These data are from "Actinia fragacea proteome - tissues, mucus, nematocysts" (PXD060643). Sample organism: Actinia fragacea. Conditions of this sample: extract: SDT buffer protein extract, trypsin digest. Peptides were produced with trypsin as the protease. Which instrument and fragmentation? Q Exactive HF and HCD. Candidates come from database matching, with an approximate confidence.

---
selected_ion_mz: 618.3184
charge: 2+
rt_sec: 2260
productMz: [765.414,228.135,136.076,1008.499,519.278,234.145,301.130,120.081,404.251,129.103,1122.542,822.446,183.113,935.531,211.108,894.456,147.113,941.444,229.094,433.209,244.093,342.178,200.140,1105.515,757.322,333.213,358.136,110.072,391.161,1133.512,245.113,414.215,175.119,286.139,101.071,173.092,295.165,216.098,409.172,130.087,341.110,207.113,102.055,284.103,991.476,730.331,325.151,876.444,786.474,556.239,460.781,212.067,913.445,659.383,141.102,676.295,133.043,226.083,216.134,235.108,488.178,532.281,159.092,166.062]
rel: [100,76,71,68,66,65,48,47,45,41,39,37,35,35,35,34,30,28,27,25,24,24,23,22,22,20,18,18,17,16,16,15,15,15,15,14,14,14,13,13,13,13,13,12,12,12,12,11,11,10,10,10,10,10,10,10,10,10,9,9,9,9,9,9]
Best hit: INNEFVDAVSK 99%
Chemical formula: C54H86N14O19; Cleavages seen: 9 of 10; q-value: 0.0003; Precursor neutral mass: 1234.622 Da; Cleavage: one end was not made by the enzyme
Interpreted peaks:
* 147.11 = y1
* 234.15 = y2
* 333.21 = y3
* 404.25 = y4
* 519.28 = y5
* 765.41 = y7
* 894.46 = y8
* 1008.50 = y9
* 1122.54 = y10
* 228.14 = b2
* 342.18 = b3
* 129.10 = y1-H2O
* 130.09 = y1-NH3
* 216.13 = y2-H2O
* 876.44 = y8-H2O
* 991.48 = y9-NH3
* 1105.52 = y10-NH3
* 211.11 = b2-NH3
* 325.15 = b3-NH3
* 200.14 = a2
* 216.10 = int(NE-CO)
* 226.08 = int(NE-H2O)
* 229.09 = int(NN)
* 244.09 = int(NE)
* 286.14 = int(VDA)
* 358.14 = int(NNE)
* 391.16 = int(NEF)
* 433.21 = int(FVDA)
* 102.06 = immonium E
* 120.08 = immonium F